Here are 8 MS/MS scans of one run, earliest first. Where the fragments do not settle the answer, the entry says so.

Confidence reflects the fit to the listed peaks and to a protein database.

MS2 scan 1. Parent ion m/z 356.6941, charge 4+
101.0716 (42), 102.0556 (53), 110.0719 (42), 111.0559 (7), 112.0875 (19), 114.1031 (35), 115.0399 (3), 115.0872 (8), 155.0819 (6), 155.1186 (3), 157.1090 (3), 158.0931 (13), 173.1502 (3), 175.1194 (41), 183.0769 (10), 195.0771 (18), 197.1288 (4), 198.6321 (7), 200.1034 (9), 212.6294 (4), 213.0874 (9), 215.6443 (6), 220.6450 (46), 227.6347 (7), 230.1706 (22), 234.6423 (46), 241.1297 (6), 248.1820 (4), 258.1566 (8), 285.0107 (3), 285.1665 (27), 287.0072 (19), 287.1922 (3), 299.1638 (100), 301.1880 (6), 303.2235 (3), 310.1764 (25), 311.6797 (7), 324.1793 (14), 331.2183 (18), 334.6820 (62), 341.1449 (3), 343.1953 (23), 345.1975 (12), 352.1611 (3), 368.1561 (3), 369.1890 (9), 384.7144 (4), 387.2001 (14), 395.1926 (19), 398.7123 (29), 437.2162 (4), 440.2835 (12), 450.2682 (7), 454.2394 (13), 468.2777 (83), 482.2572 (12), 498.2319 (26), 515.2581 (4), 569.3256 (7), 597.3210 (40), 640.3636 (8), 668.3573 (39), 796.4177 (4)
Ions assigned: b3 2+ at 299.1638; b2 at 468.2777; b4 2+ at 334.6820; imm E at 102.0556; b2 2+ at 234.6423; imm H at 110.0719; imm Q at 101.0716; y1 at 175.1194; b3 at 597.3210; b4 at 668.3573; cleaved tag at 230.1706; imm R-NH3 at 112.0875; y1-NH3 at 158.0931; a2 at 440.2835; a4 at 640.3636; b2-H2O at 450.2682; a3 at 569.3256; internal-PG at 155.0819; y1-H2O at 157.1090
Best candidate: (tmt)-HTEAPGQLEGR
Assignment confidence: 65%
Next best: anything else (35%)

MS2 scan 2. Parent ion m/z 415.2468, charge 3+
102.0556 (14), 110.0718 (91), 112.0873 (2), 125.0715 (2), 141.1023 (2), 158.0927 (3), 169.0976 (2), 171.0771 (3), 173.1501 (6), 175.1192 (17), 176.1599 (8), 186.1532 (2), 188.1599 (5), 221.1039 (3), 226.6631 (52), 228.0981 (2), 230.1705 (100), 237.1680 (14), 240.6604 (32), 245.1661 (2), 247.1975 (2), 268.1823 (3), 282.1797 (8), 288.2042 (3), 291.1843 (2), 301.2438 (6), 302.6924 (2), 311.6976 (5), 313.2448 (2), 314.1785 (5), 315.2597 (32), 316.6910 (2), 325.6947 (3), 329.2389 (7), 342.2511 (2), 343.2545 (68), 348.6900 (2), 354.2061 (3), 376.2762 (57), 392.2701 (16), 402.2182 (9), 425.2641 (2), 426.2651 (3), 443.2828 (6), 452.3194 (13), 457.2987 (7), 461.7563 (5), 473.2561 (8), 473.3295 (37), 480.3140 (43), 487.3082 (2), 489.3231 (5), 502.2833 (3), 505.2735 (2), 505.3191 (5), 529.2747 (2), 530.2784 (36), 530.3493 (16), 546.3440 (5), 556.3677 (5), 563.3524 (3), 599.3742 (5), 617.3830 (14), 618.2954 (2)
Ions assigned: cleaved tag at 230.1705; imm H at 110.0718; b1 at 343.2545; y1 at 376.2762; b2 at 480.3140; y2 at 473.3295; b2 2+ at 240.6604; a1 at 315.2597; y3 at 530.3493; y2 2+ at 237.1680; y4 at 617.3830; a2 at 452.3194; b3 2+ at 314.1785; y4-H2O at 599.3742; b3-CH4SO at 563.3524; b4-H2O 2+ at 348.6900
Best candidate: (tmt)-IHM(ox)SGPK(tmt)
Assignment confidence: 99%
Modifications: a TMT 6/10/11-plex tag on the N-terminus, oxidation on M3 and a TMT 6/10/11-plex tag on K7; Matched intensity: 64%; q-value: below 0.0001

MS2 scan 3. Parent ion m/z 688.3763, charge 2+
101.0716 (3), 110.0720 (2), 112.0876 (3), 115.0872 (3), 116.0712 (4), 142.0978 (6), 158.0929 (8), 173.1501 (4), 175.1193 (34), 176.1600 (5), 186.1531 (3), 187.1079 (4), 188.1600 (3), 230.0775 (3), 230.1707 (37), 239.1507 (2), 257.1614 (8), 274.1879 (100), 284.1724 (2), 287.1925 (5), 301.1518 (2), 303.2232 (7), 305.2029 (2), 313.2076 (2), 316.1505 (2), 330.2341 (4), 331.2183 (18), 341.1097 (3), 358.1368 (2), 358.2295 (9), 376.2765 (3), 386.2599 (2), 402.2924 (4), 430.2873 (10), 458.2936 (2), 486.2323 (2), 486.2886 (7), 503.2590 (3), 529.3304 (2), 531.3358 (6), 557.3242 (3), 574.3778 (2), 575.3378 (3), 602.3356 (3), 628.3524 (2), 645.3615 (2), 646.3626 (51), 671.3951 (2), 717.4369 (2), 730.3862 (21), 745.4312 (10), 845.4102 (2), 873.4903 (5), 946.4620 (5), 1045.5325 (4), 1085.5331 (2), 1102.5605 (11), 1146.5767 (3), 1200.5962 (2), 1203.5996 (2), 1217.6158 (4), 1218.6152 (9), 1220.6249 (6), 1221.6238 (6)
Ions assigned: y2 at 274.1879; b4 at 646.3626; cleaved tag at 230.1707; y1 at 175.1193; y7 at 730.3862; b1 at 331.2183; b9 at 1102.5605; b5 at 745.4312; b2 at 430.2873; y2-NH3 at 257.1614; y1-NH3 at 158.0929; a1 at 303.2232; b3 at 531.3358; b6 at 873.4903; y9 at 946.4620; a2 at 402.2924; y10 at 1045.5325; imm R-NH3 at 112.0876; imm Q at 101.0716; internal-GGD at 230.0775; y5 at 503.2590; b4-H2O at 628.3524; internal-QGGD at 358.1368; y8 at 845.4102; internal-VTD at 316.1505; a5 at 717.4369; y5-NH3 at 486.2323; b9-NH3 at 1085.5331
Best candidate: (tmt)-TVTDVQGGDVR
Assignment confidence: 99%
Modifications: a TMT 6/10/11-plex tag on the N-terminus; Matched intensity: 74%; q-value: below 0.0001

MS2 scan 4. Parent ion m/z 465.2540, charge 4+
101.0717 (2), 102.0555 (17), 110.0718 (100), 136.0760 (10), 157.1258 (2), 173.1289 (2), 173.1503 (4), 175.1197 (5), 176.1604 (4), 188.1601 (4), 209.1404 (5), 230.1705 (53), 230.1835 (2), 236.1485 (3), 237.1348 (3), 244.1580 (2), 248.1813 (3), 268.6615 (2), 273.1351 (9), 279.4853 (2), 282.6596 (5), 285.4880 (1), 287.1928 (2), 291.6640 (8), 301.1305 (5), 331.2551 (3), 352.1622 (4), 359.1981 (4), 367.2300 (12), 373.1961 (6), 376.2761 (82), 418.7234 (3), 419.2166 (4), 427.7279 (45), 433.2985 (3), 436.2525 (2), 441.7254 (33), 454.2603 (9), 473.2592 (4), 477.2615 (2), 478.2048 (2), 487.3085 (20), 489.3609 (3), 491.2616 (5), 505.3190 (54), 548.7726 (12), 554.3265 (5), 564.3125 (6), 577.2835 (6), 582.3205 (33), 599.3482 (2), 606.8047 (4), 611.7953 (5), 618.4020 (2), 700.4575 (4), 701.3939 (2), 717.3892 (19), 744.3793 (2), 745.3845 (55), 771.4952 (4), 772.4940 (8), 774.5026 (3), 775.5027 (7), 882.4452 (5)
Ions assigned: imm H at 110.0718; y1 at 376.2761; b4 at 745.3845; y2 at 505.3190; cleaved tag at 230.1705; b5 2+ at 441.7254; b3 at 582.3205; y2-H2O at 487.3085; a4 at 717.3892; imm E at 102.0555; b1 at 367.2300; b7 2+ at 548.7726; imm Y at 136.0760; b2 at 454.2603; internal-YH-CO at 273.1351; b3 2+ at 291.6640; b4 2+ at 373.1961; b8 2+ at 577.2835; b3-H2O at 564.3125; b9-H2O 2+ at 611.7953; a3 at 554.3265; b3-H2O 2+ at 282.6596; b6 2+ at 491.2616; internal-HV-CO at 209.1404; b5 at 882.4452; internal-YH at 301.1305; internal-HVD at 352.1622; internal-HV at 237.1348; y2-H2O 2+ at 244.1580; imm Q at 101.0717; y3 at 618.4020; b2-H2O at 436.2525
Best candidate: (tmt)-HSQYHVDGSLEK(tmt)
Assignment confidence: 99%
Modifications: a TMT 6/10/11-plex tag on the N-terminus and a TMT 6/10/11-plex tag on K12; Matched intensity: 80%; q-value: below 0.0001

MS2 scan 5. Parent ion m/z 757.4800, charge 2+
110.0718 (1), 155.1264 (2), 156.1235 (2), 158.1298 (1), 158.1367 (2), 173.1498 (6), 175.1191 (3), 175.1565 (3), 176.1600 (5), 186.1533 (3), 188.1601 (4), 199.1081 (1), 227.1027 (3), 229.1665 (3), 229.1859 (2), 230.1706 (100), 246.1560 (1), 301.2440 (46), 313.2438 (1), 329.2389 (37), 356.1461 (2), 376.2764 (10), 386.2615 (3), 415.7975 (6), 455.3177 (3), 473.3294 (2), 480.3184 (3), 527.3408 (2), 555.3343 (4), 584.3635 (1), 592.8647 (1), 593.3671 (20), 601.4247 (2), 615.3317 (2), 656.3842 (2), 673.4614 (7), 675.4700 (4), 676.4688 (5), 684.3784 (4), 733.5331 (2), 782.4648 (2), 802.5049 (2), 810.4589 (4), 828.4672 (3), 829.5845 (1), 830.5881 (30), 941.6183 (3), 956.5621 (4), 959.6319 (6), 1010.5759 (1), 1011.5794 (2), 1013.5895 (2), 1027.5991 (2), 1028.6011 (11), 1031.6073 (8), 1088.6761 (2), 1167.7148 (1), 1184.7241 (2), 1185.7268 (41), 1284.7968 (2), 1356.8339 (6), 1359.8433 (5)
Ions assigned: cleaved tag at 230.1706; a1 at 301.2440; y6 at 1185.7268; b1 at 329.2389; y3 at 830.5881; y6 2+ at 593.3671; y1 at 376.2764; y4 at 959.6319; b4 at 684.3784; b3 at 555.3343; internal-PEEPK(tmt) at 810.4589; y4-H2O at 941.6183; internal-PE at 227.1027; internal-PK(tmt) at 455.3177; y4 2+ at 480.3184; y5 at 1088.6761; y2 at 733.5331; a3 at 527.3408; internal-PEE at 356.1461; a4 at 656.3842; internal-PE-CO at 199.1081; y6-H2O 2+ at 584.3635; y6-H2O at 1167.7148
Best candidate: (tmt)-VPEEPK(tmt)K(tmt)
Assignment confidence: 90%
Modifications: a TMT 6/10/11-plex tag on the N-terminus, a TMT 6/10/11-plex tag on K6 and a TMT 6/10/11-plex tag on K7; Matched intensity: 72%; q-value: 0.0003

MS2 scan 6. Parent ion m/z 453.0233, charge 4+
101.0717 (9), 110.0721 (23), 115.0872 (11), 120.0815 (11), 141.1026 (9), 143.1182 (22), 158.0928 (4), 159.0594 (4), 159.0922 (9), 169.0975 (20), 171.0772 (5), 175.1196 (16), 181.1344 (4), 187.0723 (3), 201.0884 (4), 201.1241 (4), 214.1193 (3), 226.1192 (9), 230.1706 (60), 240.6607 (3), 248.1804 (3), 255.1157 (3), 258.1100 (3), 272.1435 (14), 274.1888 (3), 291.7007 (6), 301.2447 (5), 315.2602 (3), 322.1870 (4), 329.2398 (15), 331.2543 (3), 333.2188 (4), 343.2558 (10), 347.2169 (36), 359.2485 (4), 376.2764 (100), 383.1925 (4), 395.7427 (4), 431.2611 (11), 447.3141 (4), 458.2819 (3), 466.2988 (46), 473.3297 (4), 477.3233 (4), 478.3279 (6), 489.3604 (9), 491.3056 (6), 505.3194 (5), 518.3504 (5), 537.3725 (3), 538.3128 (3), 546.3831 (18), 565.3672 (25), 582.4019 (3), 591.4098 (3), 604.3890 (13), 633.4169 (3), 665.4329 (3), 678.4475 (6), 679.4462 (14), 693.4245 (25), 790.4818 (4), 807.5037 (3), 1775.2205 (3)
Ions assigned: y1 at 376.2764; cleaved tag at 230.1706; b2 at 466.2988; b4 2+ at 347.2169; b3 at 565.3672; b4 at 693.4245; imm H at 110.0721; internal-PA at 169.0975; y3 at 546.3831; b1 at 329.2398; b6 2+ at 431.2611; internal-PA-CO at 141.1026; y2 at 489.3604; imm Q at 101.0717; internal-QP at 226.1192; a1 at 301.2447; internal-PAVD at 383.1925; b5 2+ at 395.7427; b5 at 790.4818; y1-NH3 at 359.2485; a3 at 537.3725; y4 at 633.4169; a4 at 665.4329; b8 2+ at 538.3128
Best candidate: (tmt)-VHVQPAVDTSGIK(tmt)
Assignment confidence: 99%
Modifications: a TMT 6/10/11-plex tag on the N-terminus and a TMT 6/10/11-plex tag on K13; Matched intensity: 65%; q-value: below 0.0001

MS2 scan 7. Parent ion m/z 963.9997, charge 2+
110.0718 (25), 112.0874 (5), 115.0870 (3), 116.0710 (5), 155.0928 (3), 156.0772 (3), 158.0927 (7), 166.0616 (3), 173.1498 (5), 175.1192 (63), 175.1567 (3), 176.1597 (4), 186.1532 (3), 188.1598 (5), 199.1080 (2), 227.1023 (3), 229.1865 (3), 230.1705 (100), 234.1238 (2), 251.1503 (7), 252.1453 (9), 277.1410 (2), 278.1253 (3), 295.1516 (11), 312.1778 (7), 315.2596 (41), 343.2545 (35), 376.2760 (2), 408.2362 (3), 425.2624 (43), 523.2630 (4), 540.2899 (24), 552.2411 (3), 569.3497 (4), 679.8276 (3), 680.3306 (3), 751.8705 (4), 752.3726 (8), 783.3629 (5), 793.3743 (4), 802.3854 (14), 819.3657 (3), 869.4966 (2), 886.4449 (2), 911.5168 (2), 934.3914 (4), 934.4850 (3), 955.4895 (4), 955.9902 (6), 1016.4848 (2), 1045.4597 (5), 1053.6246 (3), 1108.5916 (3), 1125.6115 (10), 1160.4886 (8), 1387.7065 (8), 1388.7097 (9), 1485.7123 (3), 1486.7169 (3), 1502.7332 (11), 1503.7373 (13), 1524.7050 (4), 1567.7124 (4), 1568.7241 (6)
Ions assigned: cleaved tag at 230.1705; y1 at 175.1192; y3 at 425.2624; a1 at 315.2596; b1 at 343.2545; imm H at 110.0718; y4 at 540.2899; y6 at 802.3854; b11 isotope at 1503.7373; y2-NH3 at 295.1516; b11 at 1502.7332; b8 at 1125.6115; b10 isotope at 1388.7097; b10 at 1387.7065; b11 2+ isotope at 752.3726; y1-NH3 at 158.0927; y2 at 312.1778; internal-IH at 251.1503; prec-NH3 2+ isotope at 955.9902; y13-NH3 isotope at 1568.7241; imm R-NH3 at 112.0874; b11 2+ at 751.8705; b3 at 569.3497; prec-NH3 2+ at 955.4895; y4-NH3 at 523.2630; y13-NH3 at 1567.7124; y3-NH3 at 408.2362; b8-NH3 at 1108.5916; y11 2+ isotope at 680.3306; internal-PE at 227.1023; b11-NH3 isotope at 1486.7169; y11 2+ at 679.8276; b11-NH3 at 1485.7123; y8 at 1016.4848; b6 at 911.5168; internal-PE-CO at 199.1080
Best candidate: (tmt)-IPEGERVDFDDIHR
Assignment confidence: 99%
Modifications: a TMT 6/10/11-plex tag on the N-terminus; Matched intensity: 83%; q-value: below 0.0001

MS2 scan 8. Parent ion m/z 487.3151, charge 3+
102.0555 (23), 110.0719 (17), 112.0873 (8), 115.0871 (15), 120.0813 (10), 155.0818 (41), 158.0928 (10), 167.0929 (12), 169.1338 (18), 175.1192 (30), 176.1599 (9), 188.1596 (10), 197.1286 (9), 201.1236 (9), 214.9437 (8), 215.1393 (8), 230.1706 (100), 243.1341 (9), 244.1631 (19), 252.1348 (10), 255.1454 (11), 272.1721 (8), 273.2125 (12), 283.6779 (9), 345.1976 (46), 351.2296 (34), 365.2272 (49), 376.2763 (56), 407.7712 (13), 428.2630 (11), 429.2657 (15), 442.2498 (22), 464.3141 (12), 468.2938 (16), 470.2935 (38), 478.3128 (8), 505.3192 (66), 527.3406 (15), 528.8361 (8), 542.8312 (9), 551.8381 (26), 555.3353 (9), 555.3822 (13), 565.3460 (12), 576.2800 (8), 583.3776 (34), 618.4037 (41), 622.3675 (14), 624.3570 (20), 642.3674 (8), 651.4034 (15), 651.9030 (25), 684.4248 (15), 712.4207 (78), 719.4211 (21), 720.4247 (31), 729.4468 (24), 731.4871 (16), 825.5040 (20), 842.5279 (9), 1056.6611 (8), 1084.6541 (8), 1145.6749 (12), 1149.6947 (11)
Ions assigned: cleaved tag at 230.1706; b4-NH3 at 712.4207; y2 at 505.3192; y1 at 376.2763; b4 2+ at 365.2272; y3 at 618.4037; b2-NH3 at 470.2935; b3-NH3 at 583.3776; b4 at 729.4468; imm E at 102.0555; b5-NH3 at 825.5040; b2 2+ at 244.1631; y4 at 731.4871; b5 at 842.5279; b7 2+ at 542.8312; a7 at 1056.6611; b6 2+ at 478.3128; b7 at 1084.6541; imm R-NH3 at 112.0873
Best candidate: (tmt)-TRLEILEK(tmt)
Assignment confidence: 99%
Modifications: a TMT 6/10/11-plex tag on the N-terminus and a TMT 6/10/11-plex tag on K8; Matched intensity: 47%; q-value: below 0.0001
Likely co-fragmented peptide: (tmt)-DPISPPGPPVPR, 3+, precursor 486.62. Ions: y1 at 175.1192; y2 at 272.1721; b2 at 442.2498; y4 at 468.2938; b3 at 555.3353; y5 at 565.3460; y6 at 622.3675; b4 at 642.3674; y7 at 719.4211

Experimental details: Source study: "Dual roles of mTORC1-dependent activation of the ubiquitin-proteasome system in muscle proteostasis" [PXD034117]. The sample originates from Mus musculus. The sample: material: skeletal muscle. The peptides come from proteins digested with trypsin. Instrument | Q Exactive HF.